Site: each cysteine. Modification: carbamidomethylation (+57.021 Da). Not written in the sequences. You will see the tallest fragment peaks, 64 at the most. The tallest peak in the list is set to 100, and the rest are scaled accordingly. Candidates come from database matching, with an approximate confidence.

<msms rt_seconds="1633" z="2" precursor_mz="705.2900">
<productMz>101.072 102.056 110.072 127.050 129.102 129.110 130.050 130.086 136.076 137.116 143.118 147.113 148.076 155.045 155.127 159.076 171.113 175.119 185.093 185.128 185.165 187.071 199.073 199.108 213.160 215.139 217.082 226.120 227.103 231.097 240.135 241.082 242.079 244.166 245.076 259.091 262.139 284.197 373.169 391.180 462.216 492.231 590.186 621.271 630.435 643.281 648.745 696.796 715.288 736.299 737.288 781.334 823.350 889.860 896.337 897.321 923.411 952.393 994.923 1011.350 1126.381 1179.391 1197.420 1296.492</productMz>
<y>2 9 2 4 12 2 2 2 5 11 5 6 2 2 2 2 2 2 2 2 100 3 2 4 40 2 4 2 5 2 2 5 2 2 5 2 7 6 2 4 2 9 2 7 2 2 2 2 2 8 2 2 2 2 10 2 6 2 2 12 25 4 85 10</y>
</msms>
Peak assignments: 102.056 is imm(E), 129.102 is y1-H2O, 130.086 is y1-NH3, 143.118 is VA-CO internal, 147.113 is y1, 159.076 is AD-CO internal, 171.113 is VA internal, 185.165 is a2, 187.071 is AD internal, 213.160 is b2, 217.082 is DE-CO internal, 231.097 is ET internal, 245.076 is DE internal, 262.139 is y2, 284.197 is b3, 373.169 is y3-H2O, 391.180 is y3, 492.231 is y4, 621.271 is y5, 648.745 is y11^2, 736.299 is y6, 896.337 is y7, 1011.350 is y8, 1126.381 is y9, 1197.420 is y10, 1296.492 is y11
Peptide call: IVADDCDETEDK (99%)
PTMs: only the fixed ones
Elemental formula: C55H88N14O27S
Intensity explained: 79%
Backbone bonds with an ion: 11 of 11
From protein: Lymphocyte antigen 75 (LY75, O60449)
Species: Homo sapiens
Observed mass: 1408.565 Da

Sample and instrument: Biological source: Homo sapiens. Sample conditions: material: formalin-fixed paraffin-embedded tumor tissue; clinical group: diffuse large B-cell lymphoma; mixed: patient tumor and super-SILAC cell line standard; extract: tryptic peptides, strong anion exchange fractionation. Ion dissociation was performed by HCD.